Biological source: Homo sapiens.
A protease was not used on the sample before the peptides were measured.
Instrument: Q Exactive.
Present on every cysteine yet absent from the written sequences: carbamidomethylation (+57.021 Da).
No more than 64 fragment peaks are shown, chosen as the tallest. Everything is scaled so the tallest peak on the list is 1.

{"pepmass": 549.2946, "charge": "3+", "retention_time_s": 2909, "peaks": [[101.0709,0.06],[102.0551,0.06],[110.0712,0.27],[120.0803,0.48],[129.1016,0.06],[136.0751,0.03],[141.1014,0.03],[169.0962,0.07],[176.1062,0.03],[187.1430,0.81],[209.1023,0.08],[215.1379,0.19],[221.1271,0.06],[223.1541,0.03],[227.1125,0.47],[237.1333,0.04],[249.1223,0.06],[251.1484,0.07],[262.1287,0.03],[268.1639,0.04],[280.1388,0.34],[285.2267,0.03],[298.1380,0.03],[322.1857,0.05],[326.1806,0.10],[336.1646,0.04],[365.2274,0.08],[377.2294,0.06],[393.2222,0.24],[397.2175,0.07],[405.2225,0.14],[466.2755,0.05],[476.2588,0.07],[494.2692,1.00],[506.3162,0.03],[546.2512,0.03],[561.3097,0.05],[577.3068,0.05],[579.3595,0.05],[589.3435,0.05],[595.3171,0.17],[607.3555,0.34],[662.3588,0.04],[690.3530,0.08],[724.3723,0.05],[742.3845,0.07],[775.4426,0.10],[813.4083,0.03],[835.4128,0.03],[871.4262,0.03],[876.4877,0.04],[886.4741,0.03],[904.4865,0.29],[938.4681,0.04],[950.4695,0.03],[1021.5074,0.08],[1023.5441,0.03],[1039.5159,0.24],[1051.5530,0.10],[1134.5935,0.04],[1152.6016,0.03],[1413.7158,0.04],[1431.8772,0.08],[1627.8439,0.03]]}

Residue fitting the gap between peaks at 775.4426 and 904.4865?
The step is 129.0439; glutamate (E) has residue mass 129.0426 and matches it.

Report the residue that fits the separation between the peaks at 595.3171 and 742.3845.
Gap of 147.0674 observed, consistent with residue mass 147.0684 for phenylalanine (F).

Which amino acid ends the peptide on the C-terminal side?
Residue: alanine (A).

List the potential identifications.
TLAAHLPAEFTPAVHA (near certain, 99%)

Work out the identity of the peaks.
102.0551 -> E immonium, 110.0712 -> H immonium, 120.0803 -> F immonium, 141.1014 -> internal PA-CO, 169.0962 -> internal PA, 187.1430 -> a2, 209.1023 -> y2-H2O, 215.1379 -> b2, 221.1271 -> internal FT-CO, 223.1541 -> internal HL-CO, 227.1125 -> y2, 237.1333 -> internal VH, 249.1223 -> internal FT, 251.1484 -> internal HL, 268.1639 -> b3-H2O, 280.1388 -> internal AAH, 298.1380 -> internal PAE, 322.1857 -> internal AHL, 326.1806 -> y3, 393.2222 -> internal LAAH, 397.2175 -> y4, 405.2225 -> internal PAVH, 466.2755 -> a5, 476.2588 -> b5-H2O, 494.2692 -> b5, 546.2512 -> internal PAEFT, 577.3068 -> y6-H2O, 579.3595 -> a6, 589.3435 -> b6-H2O, 595.3171 -> y6, 607.3555 -> b6, 724.3723 -> y7-H2O, 742.3845 -> y7, 775.4426 -> b8, 871.4262 -> y8, 876.4877 -> a9, 886.4741 -> b9-H2O, 904.4865 -> b9, 1021.5074 -> y10-H2O, 1039.5159 -> y10, 1051.5530 -> b10, 1134.5935 -> b11-H2O, 1152.6016 -> b11, 1413.7158 -> y14-H2O

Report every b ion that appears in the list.
b2, b5, b6, b8, b9, b10 and b11.